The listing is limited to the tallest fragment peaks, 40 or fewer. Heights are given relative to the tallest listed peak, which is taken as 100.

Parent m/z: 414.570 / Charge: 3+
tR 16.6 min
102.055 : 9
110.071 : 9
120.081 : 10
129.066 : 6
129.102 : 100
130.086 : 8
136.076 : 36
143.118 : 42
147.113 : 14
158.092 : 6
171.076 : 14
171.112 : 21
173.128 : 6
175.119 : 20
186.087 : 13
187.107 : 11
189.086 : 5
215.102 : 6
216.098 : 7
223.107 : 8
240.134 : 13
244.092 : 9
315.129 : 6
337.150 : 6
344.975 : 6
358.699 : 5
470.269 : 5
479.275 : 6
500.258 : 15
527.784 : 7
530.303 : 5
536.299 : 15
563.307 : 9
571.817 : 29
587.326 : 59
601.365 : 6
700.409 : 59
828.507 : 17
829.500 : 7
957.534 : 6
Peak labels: 700.41 [y6], 587.33 [y5], 143.12 [a2], 571.82 [y10++], 171.11 [b2], 175.12 [y1], 828.51 [y7], 536.30 [y9++], 186.09 [internal AN], 244.09 [internal NE], 102.06 [immonium E], 563.31 [y10-NH3++], 216.10 [internal NE-CO], 527.78 [y9-NH3++], 479.28 [y8++], 315.13 [internal ANE], 158.09 [y1-NH3], 470.27 [y8-H2O++], 530.30 [y4]
Possible identities:
- VANEKLGNQLR (confidence 0.99)
Modifications: none
Molecular formula: C52H92N18O17
Cleavages seen: 8 of 10
Organism: Homo sapiens
Stretches of unproven order: N8-L10

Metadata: Taxon: Homo sapiens. Experimental condition: material: ejaculated spermatozoa. The enzyme used for digestion was trypsin. Tandem mass spectra were obtained by HCD.